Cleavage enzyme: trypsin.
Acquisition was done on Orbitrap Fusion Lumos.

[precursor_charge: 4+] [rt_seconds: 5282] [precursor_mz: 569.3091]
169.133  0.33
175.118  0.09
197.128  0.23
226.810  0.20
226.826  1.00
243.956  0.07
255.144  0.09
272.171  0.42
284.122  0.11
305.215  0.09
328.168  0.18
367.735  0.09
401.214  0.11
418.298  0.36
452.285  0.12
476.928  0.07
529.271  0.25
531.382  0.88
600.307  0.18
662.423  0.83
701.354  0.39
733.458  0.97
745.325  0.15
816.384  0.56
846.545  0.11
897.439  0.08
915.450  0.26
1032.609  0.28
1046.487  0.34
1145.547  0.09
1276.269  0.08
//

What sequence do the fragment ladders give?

Precursor at m/z 569.3091 and 4+, hence neutral mass 2273.207 Da.

y ions in order from the C-terminus, measured from water plus a proton (19.018):
y1 175.118: +156.100 = R
y2 272.171: +97.053 = P
y3 401.214: +129.043 = E
y4 529.271: +128.057 = Q
y5 600.307: +71.036 = A
y6 701.354: +101.047 = T
y7 816.384: +115.030 = D
y8 915.450: +99.066 = V
y9 1046.487: +131.037 = M
y10 1145.547: +99.060 = V
Last y ion to whole peptide (MH+): 1128.67 = an unresolved gap

Starting from a proton (1.007), the b series reads from the N-terminus:
b1 418.298: +417.291 = L/I with the terminal +304.21
b2 531.382: +113.084 = L/I
b3 662.423: +131.041 = M
b4 733.458: +71.035 = A
b5 846.545: +113.087 = L/I
b ion 1032.609: +186.064 = maybe W, or A + D, or E + G; order not shown

Between the cleavages of b 1032.609 and y 1145.547, by the precursor mass: 97.07 = P

These singly charged ions give only part of the sequence: [TMTpro]-LLMAL<186.064>PVMVDTAQEPR. L stands for leucine or isoleucine, which have the same mass.

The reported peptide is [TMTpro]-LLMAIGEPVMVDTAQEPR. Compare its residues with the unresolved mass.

GE accounts for the 186.064 gap (calc. 186.064).
Calculated mass 2273.208 Da; observed 2273.207 Da.

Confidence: 99%
Fragment assignments:
y1 175.118
y2 272.171
y3 401.214
y4 529.271
y5 600.307
y6 701.354
y7 816.384
y8 915.450
y9 1046.487
y10 1145.547
b1 418.298
b2 531.382
b3 662.423
b4 733.458
b5 846.545
b7 1032.609
y2-NH3 255.144
y8-H2O 897.439
internal-PV-CO 169.133
internal-PV 197.128
internal-GEP 284.122
internal-PVM 328.168
cleaved tag 305.215